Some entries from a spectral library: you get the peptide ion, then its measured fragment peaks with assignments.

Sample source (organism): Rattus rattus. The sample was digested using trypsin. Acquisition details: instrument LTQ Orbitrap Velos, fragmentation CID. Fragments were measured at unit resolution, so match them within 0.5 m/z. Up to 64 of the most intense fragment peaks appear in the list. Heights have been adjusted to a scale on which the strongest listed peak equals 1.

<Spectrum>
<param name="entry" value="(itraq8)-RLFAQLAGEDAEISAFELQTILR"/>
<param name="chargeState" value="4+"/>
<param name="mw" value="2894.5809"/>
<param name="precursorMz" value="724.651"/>
<moz>277.23 288.27 401.35 451.39 502.35 503.37 536.01 573.72 574.35 581.55 596.80 597.56 602.87 612.47 613.42 620.67 630.43 631.47 645.83 646.56 659.62 675.73 738.89 739.71 743.57 744.61 756.56 782.93 783.56 793.84 803.48 804.15 826.89 832.91 854.78 855.63 859.42 860.30 861.03 863.80 864.66 870.40 872.61 873.56 894.75 903.39 904.20 908.43 921.95 930.30 931.19 933.42 939.37 940.16 1001.74 1002.64 1012.74 1019.66 1020.71 1077.38 1078.29 1177.79 1239.45 1240.32</moz>
<h>0.106 0.371 0.260 0.121 0.678 0.191 0.105 0.088 0.080 0.082 0.446 0.125 0.148 0.182 0.134 0.528 0.551 0.149 0.125 0.106 0.077 0.182 0.164 0.155 0.424 0.194 0.186 0.090 0.110 0.080 0.677 0.818 0.336 0.518 0.166 0.089 0.091 0.542 0.095 0.113 1.000 0.141 0.296 0.150 0.280 0.152 0.168 0.271 0.083 0.347 0.102 0.096 0.697 0.168 0.124 0.093 0.175 0.400 0.207 0.584 0.115 0.084 0.217 0.081</h>
<label>"" "y2" "y3" "" "y4" "y4 iso1" "" "" "b2" "b8++" "" "" "" "y5-H2O" "" "" "y5" "y5 iso1" "y11++ or b9++" "" "" "" "b11++" "" "y6" "y6 iso1" "" "" "" "" "y14++ or b12++" "" "" "" "" "" "" "b13++" "" "" "" "" "y7" "y7 iso1" "b14-H2O++" "" "" "" "" "b15-H2O++" "" "" "b15++" "" "" "" "b16++" "y8" "y8 iso1" "b17++" "" "y10" "b20-H2O++" ""</label>
</Spectrum>
Reliability: 99%

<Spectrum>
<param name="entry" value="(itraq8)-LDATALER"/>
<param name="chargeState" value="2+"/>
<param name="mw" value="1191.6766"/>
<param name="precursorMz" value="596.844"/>
<moz>175.08 201.18 203.26 219.24 269.23 288.37 304.34 305.38 390.41 400.34 417.34 418.41 419.48 451.43 476.39 483.48 488.18 517.50 532.36 533.31 534.29 538.43 561.34 564.40 565.63 604.38 616.43 642.31 643.39 660.44 661.43 687.47 705.49 758.50 775.47 776.50 777.54 870.51 871.61 887.75 888.60 889.58 890.58 906.57 970.57 972.62 973.58 974.59 975.58 1018.63 1019.59 1028.71 1029.61 1030.69 1031.68 1032.63 1044.64 1046.62 1047.65 1048.66 1049.62 1050.64 1051.59 1052.63</moz>
<h>0.060 0.075 0.046 0.029 0.027 0.029 0.055 0.043 0.059 0.030 0.050 0.273 0.040 0.081 0.026 0.027 0.077 0.027 0.054 0.747 0.114 0.035 0.031 0.075 0.033 0.059 0.028 0.060 0.041 1.000 0.275 0.062 0.039 0.079 0.536 0.290 0.044 0.036 0.030 0.034 0.758 0.405 0.049 0.035 0.025 0.058 0.038 0.142 0.038 0.117 0.061 0.044 0.025 0.045 0.025 0.041 0.036 0.082 0.048 0.103 0.048 0.074 0.036 0.033</h>
<label>"y1" "" "" "" "" "" "y2" "" "a1" "y3-NH3" "y3" "b1" "b1 iso1" "" "" "" "" "" "" "b2" "b2 iso1" "" "" "" "" "b3" "" "y6-H2O" "" "y6" "y6 iso1" "b4-H2O" "b4" "" "y7" "b5" "b5 iso1" "" "" "" "" "" "" "" "" "" "" "" "" "b7" "b7 iso1" "" "" "" "" "" "" "" "" "" "" "" "" ""</label>
</Spectrum>
Reliability: 99%